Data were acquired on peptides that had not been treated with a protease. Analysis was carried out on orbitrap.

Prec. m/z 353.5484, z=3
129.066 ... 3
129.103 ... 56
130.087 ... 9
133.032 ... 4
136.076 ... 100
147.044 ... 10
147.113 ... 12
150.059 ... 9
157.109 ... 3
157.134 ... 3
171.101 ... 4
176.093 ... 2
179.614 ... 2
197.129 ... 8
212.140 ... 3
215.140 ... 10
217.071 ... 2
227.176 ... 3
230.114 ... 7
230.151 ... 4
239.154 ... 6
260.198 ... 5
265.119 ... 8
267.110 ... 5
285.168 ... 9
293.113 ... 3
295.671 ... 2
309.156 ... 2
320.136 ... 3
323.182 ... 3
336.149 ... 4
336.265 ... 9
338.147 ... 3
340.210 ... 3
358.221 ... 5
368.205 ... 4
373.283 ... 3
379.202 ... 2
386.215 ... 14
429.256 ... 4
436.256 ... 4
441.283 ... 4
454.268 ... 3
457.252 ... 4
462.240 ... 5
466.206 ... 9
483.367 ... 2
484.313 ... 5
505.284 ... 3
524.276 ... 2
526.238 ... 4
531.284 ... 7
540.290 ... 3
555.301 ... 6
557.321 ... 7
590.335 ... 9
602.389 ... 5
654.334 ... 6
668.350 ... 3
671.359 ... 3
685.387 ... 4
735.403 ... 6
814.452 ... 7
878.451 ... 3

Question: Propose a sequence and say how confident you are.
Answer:
- RQTATQLLK	99%

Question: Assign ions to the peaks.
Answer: 129.10 -> y1-H2O | 130.09 -> y1-NH3 | 147.11 -> y1 | 260.20 -> y2 | 285.17 -> b2 | 358.22 -> a3 | 368.21 -> b3-H2O | 373.28 -> y3 | 386.22 -> b3 | 429.26 -> a4 | 457.25 -> b4 | 484.31 -> y4-NH3 | 540.29 -> b5-H2O | 602.39 -> y5 | 668.35 -> b6-H2O

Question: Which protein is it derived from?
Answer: Large ribosomal subunit protein eL8 (RPL7A, P62424), residues 89 to 97.